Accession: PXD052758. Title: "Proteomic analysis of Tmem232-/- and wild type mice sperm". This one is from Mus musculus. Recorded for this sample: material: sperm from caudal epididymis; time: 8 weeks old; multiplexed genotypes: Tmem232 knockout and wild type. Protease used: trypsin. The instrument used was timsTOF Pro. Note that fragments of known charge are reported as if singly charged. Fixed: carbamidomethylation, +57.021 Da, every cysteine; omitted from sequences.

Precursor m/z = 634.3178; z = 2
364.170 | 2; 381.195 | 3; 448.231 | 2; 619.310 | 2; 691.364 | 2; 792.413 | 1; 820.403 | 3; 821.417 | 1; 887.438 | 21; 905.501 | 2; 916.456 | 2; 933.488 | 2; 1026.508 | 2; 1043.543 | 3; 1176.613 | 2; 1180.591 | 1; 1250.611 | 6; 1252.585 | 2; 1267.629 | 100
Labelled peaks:
364.17	b3-NH3
381.20	b3
448.23	y3
691.36	b6
792.41	a7
820.40	b7
887.44	y7
916.46	b8-NH3
933.49	b8
1026.51	y8-NH3
1043.54	y8
1180.59	y9
1267.63	precursor
Candidates, best first:
1. SHRPNVELCR (prob. 99%)
Chemical formula: C51H86N20O16S | Calculated mass: 1266.6251 Da | Precursor error: -3.2 ppm | Source protein: Tektin-4 (Tekt4, Q149S1) | Protein's organism: Mus musculus | Order not shown by the fragments: P4-V6, C9-R10